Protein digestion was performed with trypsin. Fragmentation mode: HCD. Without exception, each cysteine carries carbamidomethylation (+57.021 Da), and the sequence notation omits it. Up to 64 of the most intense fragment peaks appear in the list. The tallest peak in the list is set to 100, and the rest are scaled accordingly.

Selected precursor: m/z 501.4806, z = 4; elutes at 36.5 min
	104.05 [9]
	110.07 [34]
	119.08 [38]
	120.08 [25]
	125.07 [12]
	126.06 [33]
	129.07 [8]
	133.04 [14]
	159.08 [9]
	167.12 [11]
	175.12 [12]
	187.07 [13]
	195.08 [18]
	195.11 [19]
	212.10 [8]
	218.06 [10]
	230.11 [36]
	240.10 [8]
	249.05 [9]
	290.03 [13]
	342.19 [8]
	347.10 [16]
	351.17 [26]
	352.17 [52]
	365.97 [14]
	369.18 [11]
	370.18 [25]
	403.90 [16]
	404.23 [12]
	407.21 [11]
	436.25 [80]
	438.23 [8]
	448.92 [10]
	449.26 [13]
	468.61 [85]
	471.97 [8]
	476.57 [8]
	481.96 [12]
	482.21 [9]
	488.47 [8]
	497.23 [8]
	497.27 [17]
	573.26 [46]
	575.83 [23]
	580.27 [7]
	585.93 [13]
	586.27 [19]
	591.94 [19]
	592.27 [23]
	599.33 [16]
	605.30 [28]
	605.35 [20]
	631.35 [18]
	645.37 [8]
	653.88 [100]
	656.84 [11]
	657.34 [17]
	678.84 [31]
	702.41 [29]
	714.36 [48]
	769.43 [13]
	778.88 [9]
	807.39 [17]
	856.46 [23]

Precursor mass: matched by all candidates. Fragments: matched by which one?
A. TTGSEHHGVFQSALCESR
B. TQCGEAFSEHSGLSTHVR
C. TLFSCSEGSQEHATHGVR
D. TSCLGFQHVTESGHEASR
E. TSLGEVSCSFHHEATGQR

It is B, TQCGEAFSEHSGLSTHVR. Compare the matched b and y ions: 1 for A, 13 for B, 1 for C, 1 for D and 1 for E.

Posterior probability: 99%
Labelled peaks: y1 = 175.12, y5 = 599.33, y7 = 769.43, y8 = 856.46, y9 2+ = 497.27, y11 2+ = 605.30, y12 2+ = 678.84, y13 2+ = 714.36, y13 3+ = 476.57, y14 2+ = 778.88, y15 2+ = 807.39, y16 3+ = 591.94, b2 = 230.11, b2-H2O = 212.10, prec-NH3 4+ = 497.23, int(CGE) = 347.10, immonium H = 110.07, immonium F = 120.08, immonium C(cam) = 133.04, y16 3+ isotope = 592.27